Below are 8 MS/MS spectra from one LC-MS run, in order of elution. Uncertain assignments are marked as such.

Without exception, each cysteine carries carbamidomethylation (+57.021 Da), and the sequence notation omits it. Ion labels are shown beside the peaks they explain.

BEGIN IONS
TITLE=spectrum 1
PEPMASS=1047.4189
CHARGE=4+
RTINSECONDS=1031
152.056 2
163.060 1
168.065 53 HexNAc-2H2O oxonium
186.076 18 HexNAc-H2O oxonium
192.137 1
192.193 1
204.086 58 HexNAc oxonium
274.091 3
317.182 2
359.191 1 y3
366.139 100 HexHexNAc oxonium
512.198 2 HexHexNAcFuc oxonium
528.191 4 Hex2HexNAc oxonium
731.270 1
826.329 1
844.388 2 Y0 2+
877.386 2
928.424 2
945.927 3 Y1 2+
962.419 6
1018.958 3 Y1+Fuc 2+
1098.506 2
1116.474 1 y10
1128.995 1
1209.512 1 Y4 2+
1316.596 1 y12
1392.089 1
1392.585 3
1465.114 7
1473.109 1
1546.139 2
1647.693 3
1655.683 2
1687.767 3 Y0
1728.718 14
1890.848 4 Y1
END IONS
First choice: NASVSISHNSCTAPDK plus an N-glycan near 2499 Da; its composition is open
Reliability: 90%

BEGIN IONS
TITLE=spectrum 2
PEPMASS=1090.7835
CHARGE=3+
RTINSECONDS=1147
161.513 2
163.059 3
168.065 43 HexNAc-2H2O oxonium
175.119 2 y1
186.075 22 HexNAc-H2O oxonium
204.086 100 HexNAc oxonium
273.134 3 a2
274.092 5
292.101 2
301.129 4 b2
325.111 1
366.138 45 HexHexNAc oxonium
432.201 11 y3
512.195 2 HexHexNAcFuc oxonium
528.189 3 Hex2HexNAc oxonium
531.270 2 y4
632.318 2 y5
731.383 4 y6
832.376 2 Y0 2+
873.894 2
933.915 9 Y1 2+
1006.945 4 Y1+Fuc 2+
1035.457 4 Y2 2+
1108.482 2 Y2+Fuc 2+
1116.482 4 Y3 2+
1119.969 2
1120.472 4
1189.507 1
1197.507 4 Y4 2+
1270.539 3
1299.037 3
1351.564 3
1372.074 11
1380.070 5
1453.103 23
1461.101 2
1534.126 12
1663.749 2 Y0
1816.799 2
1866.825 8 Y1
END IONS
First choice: HYTNSSQDVTVPCR carrying about 1607 Da of N-glycan of unsettled composition
Reliability: 90%

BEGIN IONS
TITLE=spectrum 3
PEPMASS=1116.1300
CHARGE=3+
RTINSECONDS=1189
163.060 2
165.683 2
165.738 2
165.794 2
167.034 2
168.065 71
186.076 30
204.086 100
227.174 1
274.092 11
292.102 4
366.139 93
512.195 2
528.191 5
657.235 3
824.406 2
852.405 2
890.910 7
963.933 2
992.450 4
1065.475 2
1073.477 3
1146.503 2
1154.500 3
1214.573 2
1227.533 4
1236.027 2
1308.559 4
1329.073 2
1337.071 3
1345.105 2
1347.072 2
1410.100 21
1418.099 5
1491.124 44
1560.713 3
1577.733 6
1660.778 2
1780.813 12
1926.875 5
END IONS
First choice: unknown

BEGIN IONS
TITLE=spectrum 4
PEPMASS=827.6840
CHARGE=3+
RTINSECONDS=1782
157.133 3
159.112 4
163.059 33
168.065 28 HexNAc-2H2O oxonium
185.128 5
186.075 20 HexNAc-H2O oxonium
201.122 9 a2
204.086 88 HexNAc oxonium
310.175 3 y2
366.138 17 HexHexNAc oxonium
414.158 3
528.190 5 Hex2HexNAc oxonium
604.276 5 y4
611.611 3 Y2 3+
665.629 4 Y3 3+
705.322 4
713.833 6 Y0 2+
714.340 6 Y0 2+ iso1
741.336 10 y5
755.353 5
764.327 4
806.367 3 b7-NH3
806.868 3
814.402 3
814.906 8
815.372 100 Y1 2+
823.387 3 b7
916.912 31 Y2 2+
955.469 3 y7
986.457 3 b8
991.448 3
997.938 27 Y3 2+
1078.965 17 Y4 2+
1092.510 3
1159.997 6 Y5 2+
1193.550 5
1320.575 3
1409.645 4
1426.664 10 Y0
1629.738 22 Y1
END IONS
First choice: DLN(+1054.37)ETIHYMYK
Reliability: 90%

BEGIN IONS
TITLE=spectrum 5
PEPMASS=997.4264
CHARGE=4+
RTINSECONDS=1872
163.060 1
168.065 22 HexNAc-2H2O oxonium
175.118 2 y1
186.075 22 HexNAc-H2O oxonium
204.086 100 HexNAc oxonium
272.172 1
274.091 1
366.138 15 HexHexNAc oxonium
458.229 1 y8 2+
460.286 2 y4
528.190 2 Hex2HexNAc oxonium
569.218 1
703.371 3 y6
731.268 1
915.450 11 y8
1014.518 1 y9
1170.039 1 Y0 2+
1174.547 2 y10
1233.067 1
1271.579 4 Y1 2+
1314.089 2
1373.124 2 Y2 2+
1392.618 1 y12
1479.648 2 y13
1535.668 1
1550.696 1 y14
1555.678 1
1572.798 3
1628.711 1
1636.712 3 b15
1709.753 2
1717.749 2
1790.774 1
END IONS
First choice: GLTFQQNASSMCVPDQDTAIR, glycosylated (about 1648 Da of glycan, composition uncertain)
Reliability: 90%

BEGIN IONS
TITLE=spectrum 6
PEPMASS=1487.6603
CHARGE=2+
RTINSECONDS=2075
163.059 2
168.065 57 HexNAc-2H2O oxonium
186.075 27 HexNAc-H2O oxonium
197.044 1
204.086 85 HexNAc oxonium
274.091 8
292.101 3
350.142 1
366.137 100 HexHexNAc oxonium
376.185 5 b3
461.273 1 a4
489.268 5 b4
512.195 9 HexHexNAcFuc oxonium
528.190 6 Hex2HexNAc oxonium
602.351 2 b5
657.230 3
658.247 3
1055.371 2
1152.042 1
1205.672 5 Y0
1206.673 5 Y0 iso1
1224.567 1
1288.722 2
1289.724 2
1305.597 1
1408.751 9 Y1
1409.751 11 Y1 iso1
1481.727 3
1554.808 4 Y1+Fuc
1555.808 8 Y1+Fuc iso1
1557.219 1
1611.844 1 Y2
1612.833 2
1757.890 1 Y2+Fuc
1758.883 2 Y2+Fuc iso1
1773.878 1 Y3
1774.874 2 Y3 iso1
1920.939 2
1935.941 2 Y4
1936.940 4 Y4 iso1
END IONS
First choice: LDFIILNETK, glycosylated (about 1769 Da of glycan, composition uncertain)
Reliability: 90%

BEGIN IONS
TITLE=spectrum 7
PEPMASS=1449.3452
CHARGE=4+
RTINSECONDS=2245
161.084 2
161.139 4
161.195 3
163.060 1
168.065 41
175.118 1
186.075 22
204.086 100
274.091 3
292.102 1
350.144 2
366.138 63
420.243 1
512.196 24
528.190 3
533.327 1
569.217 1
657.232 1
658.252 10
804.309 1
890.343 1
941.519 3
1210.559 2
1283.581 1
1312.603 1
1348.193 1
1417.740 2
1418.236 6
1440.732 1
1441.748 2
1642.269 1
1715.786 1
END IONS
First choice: not identified

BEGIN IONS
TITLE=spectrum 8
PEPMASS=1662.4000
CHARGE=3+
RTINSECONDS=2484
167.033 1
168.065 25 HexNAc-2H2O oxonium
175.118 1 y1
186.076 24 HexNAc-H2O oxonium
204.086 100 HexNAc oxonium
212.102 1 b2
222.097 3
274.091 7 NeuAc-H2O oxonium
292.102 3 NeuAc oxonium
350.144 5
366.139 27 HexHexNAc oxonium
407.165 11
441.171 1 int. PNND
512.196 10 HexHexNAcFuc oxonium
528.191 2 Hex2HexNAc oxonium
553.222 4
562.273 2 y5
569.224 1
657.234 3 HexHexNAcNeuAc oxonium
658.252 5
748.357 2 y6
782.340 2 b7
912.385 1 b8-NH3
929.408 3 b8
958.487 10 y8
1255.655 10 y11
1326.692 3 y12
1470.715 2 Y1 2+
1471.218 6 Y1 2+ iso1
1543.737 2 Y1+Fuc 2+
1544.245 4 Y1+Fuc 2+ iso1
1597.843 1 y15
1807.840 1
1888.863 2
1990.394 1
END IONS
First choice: NPNNDQVFPNGTLAPSIPIWGGSWR with an N-glycan of about 2247 Da, composition not settled, taking the precursor as the M+1 isotope peak
Reliability: 90%

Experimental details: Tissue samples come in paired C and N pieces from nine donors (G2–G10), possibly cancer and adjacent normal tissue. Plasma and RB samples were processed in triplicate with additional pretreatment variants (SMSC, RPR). The proteins had been digested by trypsin. The data were collected using HCD fragmentation.